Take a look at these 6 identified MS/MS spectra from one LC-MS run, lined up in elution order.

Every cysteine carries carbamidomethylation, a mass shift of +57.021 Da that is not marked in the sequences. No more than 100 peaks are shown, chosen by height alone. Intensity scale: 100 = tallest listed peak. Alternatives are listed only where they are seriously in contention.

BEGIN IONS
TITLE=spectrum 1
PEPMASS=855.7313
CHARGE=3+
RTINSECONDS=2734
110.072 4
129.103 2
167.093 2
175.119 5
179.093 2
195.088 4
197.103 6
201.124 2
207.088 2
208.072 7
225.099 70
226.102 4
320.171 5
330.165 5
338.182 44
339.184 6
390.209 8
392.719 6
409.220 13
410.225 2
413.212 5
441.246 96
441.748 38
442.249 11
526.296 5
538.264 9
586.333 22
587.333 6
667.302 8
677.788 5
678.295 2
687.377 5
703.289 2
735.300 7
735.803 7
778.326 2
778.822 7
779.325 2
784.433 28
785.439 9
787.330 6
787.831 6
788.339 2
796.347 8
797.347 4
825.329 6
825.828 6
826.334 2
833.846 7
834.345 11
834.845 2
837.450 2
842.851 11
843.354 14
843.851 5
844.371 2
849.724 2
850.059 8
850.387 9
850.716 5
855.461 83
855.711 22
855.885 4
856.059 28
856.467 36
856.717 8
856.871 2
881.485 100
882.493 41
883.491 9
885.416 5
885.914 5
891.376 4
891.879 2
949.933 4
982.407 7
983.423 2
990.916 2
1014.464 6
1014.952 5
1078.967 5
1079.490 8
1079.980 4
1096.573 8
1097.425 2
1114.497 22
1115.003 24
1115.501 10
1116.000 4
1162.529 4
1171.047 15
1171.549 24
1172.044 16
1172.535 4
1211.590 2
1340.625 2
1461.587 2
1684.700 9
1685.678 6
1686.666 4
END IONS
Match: SHLAEEEGEDKEDSQPPTPVSQR (99%)
Chemical formula: C105H165N31O44 | Theoretical neutral mass: 2564.1627 Da | Error: +3.7 ppm | Explained intensity: 76% | Backbone bonds with an ion: 18 of 22
Fragment ions:
ion	m/z
y1	175.119
y3	390.209
y5	586.333
y6	687.377
y7	784.433
y7++	392.719
y8	881.485
y8++	441.246
y10	1096.573
y11	1211.590
y12	1340.625
y16++	885.416
y17++	949.933
y18++	1014.464
y19++	1078.967
y20++	1114.497
y21++	1171.047
b2	225.099
b3	338.182
b4	409.220
b5	538.264
b6	667.302
b7	796.347
b9	982.407
b10	1097.425
b12++	677.788
b13++	735.300
b14++	778.822
b15	1684.700
b15++	842.851
b16++	891.376
y21-NH3++	1162.529
b2-H2O	207.088
b3-H2O	320.171
b7-H2O	778.326
b15-H2O++	833.846
b15-NH3++	834.345
b20-H2O++	1079.490
a2	197.103
parent-H2O+++	849.724
parent-NH3+++	850.059
immonium H	110.072
b2 13C	226.102
b3 13C	339.184
b4 13C	410.225
y8++ 13C	441.748
y8++ 13C2	442.249
y5 13C	587.333
b12++ 13C	678.295
b13++ 13C	735.803
b14++ 13C	779.325
y7 13C	785.439
b7 13C	797.347
b15-NH3++ 13C	834.845
b15++ 13C	843.354
b15++ 13C2	843.851
parent-NH3+++ 13C	850.387
parent-NH3+++ 13C2	850.716
y8 13C	882.493
y8 13C2	883.491
y16++ 13C	885.914
b16++ 13C	891.879
y20++ 13C	1115.003
y20++ 13C2	1115.501
y20++ 13C3	1116.000
y21++ 13C	1171.549
y21++ 13C2	1172.044
y21++ 13C3	1172.535

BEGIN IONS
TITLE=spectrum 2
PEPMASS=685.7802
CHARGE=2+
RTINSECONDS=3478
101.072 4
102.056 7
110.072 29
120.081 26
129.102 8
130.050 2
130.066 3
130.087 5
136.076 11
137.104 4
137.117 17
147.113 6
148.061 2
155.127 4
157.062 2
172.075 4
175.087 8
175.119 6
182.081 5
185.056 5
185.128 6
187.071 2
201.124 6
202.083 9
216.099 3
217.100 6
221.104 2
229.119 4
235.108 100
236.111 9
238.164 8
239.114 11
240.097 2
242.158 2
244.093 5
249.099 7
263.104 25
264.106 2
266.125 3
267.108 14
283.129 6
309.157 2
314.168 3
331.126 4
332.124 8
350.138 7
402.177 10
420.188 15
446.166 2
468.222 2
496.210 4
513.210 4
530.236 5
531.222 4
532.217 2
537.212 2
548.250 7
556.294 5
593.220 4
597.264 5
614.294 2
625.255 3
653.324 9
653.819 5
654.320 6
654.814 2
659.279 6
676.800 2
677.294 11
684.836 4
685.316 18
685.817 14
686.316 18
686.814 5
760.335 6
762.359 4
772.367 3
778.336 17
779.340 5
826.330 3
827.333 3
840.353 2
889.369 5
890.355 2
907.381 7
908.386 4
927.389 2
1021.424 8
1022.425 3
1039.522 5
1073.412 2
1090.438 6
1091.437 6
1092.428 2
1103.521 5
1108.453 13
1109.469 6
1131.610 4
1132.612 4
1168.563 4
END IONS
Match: DFSNETEQHTY (99%)
Chemical formula: C58H79N15O24 | Theoretical neutral mass: 1369.5422 Da | Error: +2.6 ppm | Explained intensity: 59% | Backbone bonds with an ion: 9 of 10
Fragment ions:
ion	m/z
y1	182.081
y2	283.129
y3	420.188
y4	548.250
y5	677.294
y6	778.336
y7	907.381
y8	1021.424
y9	1108.453
b2	263.104
b3	350.138
b5	593.220
y3-H2O	402.177
y4-H2O	530.236
y4-NH3	531.222
y5-H2O	659.279
y6-H2O	760.335
y7-H2O	889.369
y7-NH3	890.355
y9-H2O	1090.438
b3-H2O	332.124
b4-H2O	446.166
a2	235.108
SN internal	202.083
NE-CO internal	216.099
HT-H2O internal	221.104
HT internal	239.114
NE internal	244.093
QH internal	266.125
SNE internal	331.126
immonium Q	101.072
immonium E	102.056
immonium H	110.072
immonium F	120.081
immonium Y	136.076
a2 13C	236.111
b2 13C	264.106
y6 13C	779.340
y7 13C	908.386
y8 13C	1022.425
y9-H2O 13C	1091.437

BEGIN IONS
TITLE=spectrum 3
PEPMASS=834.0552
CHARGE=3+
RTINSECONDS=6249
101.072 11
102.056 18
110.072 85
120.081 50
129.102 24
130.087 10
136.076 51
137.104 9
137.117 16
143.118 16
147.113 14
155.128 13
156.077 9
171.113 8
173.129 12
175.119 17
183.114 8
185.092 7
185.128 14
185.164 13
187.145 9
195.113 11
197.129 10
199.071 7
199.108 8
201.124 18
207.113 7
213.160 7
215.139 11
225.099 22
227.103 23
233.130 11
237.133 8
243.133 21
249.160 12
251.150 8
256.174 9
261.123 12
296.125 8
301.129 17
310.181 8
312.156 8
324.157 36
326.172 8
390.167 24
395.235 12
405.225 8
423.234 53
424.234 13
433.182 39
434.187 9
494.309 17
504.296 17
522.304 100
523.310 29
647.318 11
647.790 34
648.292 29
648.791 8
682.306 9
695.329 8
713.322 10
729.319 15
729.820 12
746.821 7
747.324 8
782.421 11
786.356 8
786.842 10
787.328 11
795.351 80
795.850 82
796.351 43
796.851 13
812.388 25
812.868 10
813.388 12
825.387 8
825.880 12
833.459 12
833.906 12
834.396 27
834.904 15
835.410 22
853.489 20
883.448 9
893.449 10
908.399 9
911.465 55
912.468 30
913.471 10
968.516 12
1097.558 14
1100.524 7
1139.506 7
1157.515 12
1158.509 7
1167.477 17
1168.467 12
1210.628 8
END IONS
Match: HSVVVPYEPPEVGSDCTTIHYN (99%)
Chemical formula: C110H162N28O37S | Theoretical neutral mass: 2499.1376 Da | Error: +2.5 ppm | Explained intensity: 58% | Backbone bonds with an ion: 12 of 21
Fragment ions:
ion	m/z
y2	296.125
y3	433.182
y5	647.318
y5++	324.157
y7	908.399
y10	1167.477
y13++	746.821
y14++	795.351
b2	225.099
b4	423.234
b5	522.304
b6++	310.181
b7	782.421
b8	911.465
y14-NH3++	786.842
b4-H2O	405.225
b5-H2O	504.296
b8-H2O	893.449
a5	494.309
TI-CO internal	187.145
PP internal	195.113
VP internal	197.129
EP-CO internal	199.108
TI internal	215.139
EP internal	227.103
PY-CO internal	233.130
IH internal	251.150
PY internal	261.123
HY internal	301.129
PEV internal	326.172
PYE internal	390.167
immonium E	102.056
immonium H	110.072
immonium Y	136.076
b4 13C	424.234
y3 13C	434.187
b5 13C	523.310
y13++ 13C	747.324
y14++ 13C	795.850
y14++ 13C2	796.351
y14++ 13C3	796.851
b8 13C	912.468
b8 13C2	913.471

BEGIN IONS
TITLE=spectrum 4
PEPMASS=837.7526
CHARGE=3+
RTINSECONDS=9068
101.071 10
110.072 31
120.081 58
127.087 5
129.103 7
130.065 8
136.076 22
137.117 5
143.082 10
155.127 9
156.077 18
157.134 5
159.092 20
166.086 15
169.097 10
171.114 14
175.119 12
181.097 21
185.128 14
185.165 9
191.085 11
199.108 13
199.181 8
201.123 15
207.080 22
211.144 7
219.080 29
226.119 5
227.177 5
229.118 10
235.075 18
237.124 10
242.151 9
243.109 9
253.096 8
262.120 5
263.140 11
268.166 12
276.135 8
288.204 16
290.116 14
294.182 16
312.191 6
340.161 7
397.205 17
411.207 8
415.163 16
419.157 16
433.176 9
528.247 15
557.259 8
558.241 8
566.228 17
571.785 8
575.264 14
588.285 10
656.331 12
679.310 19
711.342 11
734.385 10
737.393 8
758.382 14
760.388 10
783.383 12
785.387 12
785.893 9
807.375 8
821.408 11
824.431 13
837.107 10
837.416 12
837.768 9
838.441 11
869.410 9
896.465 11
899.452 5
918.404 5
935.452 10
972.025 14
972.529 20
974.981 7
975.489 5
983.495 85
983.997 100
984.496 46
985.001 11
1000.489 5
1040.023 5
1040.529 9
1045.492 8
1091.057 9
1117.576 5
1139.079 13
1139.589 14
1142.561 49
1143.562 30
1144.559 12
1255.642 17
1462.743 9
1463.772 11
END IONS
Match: M(ox)SPTLPALDWQLPSHSGPYELR (99%)
Chemical formula: C113H171N29O34S | Theoretical neutral mass: 2510.2264 Da | Error: +3.8 ppm | Explained intensity: 50% | Backbone bonds with an ion: 12 of 21
Fragment ions:
ion	m/z
y1	175.119
y2	288.204
y6	734.385
y7	821.408
y7++	411.207
y9	1045.492
y10	1142.561
y10++	571.785
y11	1255.642
y13++	785.387
y15++	899.452
y17++	983.495
y18++	1040.023
y20++	1139.079
b2	235.075
b4	433.176
y17-NH3++	974.981
b4-H2O	415.163
b5-H2O	528.247
a2	207.080
PTL-H2O internal	294.182
PTL internal	312.191
PALD internal	397.205
PALDWQ internal	711.342
immonium Q	101.071
immonium H	110.072
immonium Y	136.076
immonium W	159.092
y13++ 13C	785.893
y17-NH3++ 13C	975.489
y17++ 13C	983.997
y17++ 13C2	984.496
y17++ 13C3	985.001
y18++ 13C	1040.529
y20++ 13C	1139.589
y10 13C	1143.562
y10 13C2	1144.559

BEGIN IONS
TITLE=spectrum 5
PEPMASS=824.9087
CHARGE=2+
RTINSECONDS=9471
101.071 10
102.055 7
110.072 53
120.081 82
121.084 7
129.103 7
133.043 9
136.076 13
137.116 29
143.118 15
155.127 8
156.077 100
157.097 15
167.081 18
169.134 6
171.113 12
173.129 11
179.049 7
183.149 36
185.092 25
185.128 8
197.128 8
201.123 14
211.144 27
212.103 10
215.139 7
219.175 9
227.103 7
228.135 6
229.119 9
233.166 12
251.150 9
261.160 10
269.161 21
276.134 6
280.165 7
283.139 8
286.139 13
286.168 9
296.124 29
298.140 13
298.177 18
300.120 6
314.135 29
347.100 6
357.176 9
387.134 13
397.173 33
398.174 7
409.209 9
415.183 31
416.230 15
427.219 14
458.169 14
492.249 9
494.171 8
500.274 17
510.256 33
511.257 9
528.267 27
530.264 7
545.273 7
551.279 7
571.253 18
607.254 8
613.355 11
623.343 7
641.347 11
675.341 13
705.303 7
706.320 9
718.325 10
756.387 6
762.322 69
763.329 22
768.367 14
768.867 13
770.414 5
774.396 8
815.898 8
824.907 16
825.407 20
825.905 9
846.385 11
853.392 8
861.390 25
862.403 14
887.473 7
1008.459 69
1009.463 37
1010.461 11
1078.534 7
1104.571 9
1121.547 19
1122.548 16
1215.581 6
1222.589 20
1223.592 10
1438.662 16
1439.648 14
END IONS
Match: LPSETIFVGCEFLH (99%)
Chemical formula: C76H113N17O22S | Theoretical neutral mass: 1647.7967 Da | Error: +3.7 ppm | Explained intensity: 71% | Backbone bonds with an ion: 13 of 13
Fragment ions:
ion	m/z
y1	156.077
y2	269.161
y3	416.230
y4	545.273
y5	705.303
y6	762.322
y7	861.390
y8	1008.459
y9	1121.547
y10	1222.589
y12	1438.662
y13++	768.367
b2	211.144
b3	298.177
b4	427.219
b5	528.267
b6	641.347
y2-H2O	251.150
b3-H2O	280.165
b4-H2O	409.209
b5-H2O	510.256
b6-H2O	623.343
b7-H2O	770.414
b11-H2O	1215.581
a2	183.149
a5	500.274
a6	613.355
parent-H2O++	815.898
parent++	824.907
VG-CO internal	129.103
VG internal	157.097
PS-H2O internal	167.081
PS internal	185.092
TI-H2O internal	197.128
TI internal	215.139
IF-CO internal	233.166
IF internal	261.160
PSE-H2O internal	296.124
PSE internal	314.135
GCE internal	347.100
PSET internal	415.183
GCEF internal	494.171
immonium E	102.055
immonium H	110.072
immonium F	120.081
immonium C(cam)	133.043
immonium F 13C	121.084
b5-H2O 13C	511.257
y6 13C	763.329
y13++ 13C	768.867
parent++ 13C	825.407
parent++ 13C2	825.905
y8 13C	1009.463
y8 13C2	1010.461
y9 13C	1122.548
y10 13C	1223.592

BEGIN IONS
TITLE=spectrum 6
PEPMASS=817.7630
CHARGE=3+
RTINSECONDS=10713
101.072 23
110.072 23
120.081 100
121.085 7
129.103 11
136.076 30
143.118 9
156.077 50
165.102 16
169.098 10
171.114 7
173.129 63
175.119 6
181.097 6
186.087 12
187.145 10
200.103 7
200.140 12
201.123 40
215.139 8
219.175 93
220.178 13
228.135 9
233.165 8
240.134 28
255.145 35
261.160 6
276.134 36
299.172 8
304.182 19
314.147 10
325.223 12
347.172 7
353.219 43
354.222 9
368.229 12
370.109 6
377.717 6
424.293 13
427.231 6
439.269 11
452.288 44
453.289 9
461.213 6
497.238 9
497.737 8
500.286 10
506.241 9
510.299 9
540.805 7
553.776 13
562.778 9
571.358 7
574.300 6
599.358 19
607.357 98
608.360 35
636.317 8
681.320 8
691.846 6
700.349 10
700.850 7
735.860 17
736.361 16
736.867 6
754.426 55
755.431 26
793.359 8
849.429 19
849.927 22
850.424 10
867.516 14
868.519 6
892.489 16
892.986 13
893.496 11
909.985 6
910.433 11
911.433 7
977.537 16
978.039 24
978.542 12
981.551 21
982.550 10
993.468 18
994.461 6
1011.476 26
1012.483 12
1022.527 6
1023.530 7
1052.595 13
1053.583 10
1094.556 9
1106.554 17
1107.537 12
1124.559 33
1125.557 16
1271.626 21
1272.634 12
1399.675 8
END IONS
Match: TVLDDHTQTLFQANLFPAALVH (99%)
Chemical formula: C112H171N29O33 | Theoretical neutral mass: 2450.2594 Da | Error: +3.2 ppm | Explained intensity: 76% | Backbone bonds with an ion: 16 of 21
Fragment ions:
ion	m/z
y1	156.077
y2	255.145
y3	368.229
y4	439.269
y5	510.299
y6	607.357
y6++	304.182
y7	754.426
y7++	377.717
y8	867.516
y9	981.551
y10	1052.595
b2	201.123
b6	681.320
b8	910.433
b9	1011.476
b9++	506.241
b10	1124.559
b10++	562.778
b11	1271.626
b11++	636.317
b12	1399.675
b12++	700.349
b13++	735.860
b15++	849.429
b9-H2O	993.468
b9-H2O++	497.238
b10-H2O	1106.554
b10-NH3	1107.537
b10-H2O++	553.776
a2	173.129
PA internal	169.098
AN internal	186.087
TL-CO internal	187.145
QA internal	200.103
NL-CO internal	200.140
TL internal	215.139
NL internal	228.135
LF-CO internal	233.165
PAA internal	240.134
LF internal	261.160
FQ internal	276.134
ANL internal	299.172
QAN internal	314.147
FQA internal	347.172
PAAL internal	353.219
QANL internal	427.231
PAALV internal	452.288
FQAN internal	461.213
immonium Q	101.072
immonium H	110.072
immonium F	120.081
immonium F 13C	121.085
PAAL internal 13C	354.222
PAALV internal 13C	453.289
b9-H2O++ 13C	497.737
y6 13C	608.360
b12++ 13C	700.850
b13++ 13C	736.361
b13++ 13C2	736.867
y7 13C	755.431
b15++ 13C	849.927
b15++ 13C2	850.424
y8 13C	868.519
b8 13C	911.433
y9 13C	982.550
b9 13C	1012.483
b10 13C	1125.557
b11 13C	1272.634

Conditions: The biological source of the sample is Homo sapiens. The sample: material: formalin-fixed paraffin-embedded tumor tissue; clinical group: diffuse large B-cell lymphoma; mixed: patient tumor and super-SILAC cell line standard; extract: tryptic peptides, strong anion exchange fractionation. Fragmented using HCD.